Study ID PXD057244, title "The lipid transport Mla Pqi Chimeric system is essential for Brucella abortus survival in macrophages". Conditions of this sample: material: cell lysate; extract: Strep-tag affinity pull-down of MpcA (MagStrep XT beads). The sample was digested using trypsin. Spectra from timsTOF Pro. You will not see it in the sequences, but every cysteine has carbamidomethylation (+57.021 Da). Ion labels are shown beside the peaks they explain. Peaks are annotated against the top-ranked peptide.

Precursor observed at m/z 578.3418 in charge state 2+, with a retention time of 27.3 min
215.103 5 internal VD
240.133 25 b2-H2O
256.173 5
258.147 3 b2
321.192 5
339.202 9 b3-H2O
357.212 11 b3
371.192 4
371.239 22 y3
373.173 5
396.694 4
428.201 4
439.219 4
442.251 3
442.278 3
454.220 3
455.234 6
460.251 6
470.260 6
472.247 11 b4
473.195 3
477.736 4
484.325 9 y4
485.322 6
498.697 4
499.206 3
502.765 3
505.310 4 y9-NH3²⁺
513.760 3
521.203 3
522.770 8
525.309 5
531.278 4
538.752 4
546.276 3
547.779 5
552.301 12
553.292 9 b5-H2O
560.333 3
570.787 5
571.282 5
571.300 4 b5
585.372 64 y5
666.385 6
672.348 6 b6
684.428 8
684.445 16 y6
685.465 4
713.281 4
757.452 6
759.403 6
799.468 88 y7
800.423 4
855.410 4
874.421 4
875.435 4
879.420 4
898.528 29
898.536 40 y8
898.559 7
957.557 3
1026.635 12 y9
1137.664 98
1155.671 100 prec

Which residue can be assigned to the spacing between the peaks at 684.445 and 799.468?
Peak-to-peak difference 115.023; matches aspartate (D), residue mass 115.027.

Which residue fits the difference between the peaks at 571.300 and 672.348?
The residue mass of threonine (T) is 101.048, which matches the gap of 101.048.

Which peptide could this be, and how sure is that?
EKVDVTLPVR - 0.99

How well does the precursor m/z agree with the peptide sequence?
That is an error of +2.7 ppm, since the calculated m/z is 578.3402.